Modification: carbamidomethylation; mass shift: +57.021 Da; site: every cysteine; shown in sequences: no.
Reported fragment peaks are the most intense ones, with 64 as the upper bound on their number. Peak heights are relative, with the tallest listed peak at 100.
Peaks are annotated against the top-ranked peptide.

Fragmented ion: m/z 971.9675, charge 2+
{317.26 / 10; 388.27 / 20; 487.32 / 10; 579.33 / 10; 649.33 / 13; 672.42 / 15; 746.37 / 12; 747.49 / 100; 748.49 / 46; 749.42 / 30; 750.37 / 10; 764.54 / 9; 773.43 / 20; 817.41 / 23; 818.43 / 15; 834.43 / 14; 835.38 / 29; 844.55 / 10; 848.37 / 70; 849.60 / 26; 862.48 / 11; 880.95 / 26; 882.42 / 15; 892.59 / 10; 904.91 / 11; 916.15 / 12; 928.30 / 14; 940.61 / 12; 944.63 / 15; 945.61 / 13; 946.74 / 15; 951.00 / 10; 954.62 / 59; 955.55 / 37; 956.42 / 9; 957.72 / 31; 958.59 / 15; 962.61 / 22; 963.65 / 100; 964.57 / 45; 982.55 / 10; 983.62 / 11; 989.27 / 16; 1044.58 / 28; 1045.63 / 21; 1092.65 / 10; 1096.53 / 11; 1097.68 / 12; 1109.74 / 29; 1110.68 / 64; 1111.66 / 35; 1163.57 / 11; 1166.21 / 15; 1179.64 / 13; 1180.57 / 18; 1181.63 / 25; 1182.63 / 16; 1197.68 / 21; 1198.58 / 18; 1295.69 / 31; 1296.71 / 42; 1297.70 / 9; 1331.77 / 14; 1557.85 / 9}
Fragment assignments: y3 317.26, y4 388.27, y5 487.32, y7 747.49, y8 848.37, y9 962.61, y10 1109.74, y11 1180.57, b5 649.33, b7 834.43, y10-NH3 1092.65, b6-NH3 746.37, b7-NH3 817.41, b10-NH3 1179.64, y7 isotope 748.49, b7-NH3 isotope 818.43
Candidate peptides:
* IDEYQNAFNTPYVAAAR (confident)
Mods: none | Theoretical neutral mass: 1941.9221 Da | Bonds covered: 9 of 16 | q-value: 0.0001 | Protein: Methylmalonyl-CoA carboxyltransferase (H641_04588, U1EZ43) | Position in protein: 468-484 | Organism: Cutibacterium granulosum | Residues the ladder does not order: I1-Q5, P11-Y12, A15-R17

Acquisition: Organism(s): Cutibacterium granulosum DSM 20700. The protease used was trypsin. Fragmentation by CID; spectra measured on Orbitrap Fusion Lumos. Fragment m/z values are accurate only to about 0.5.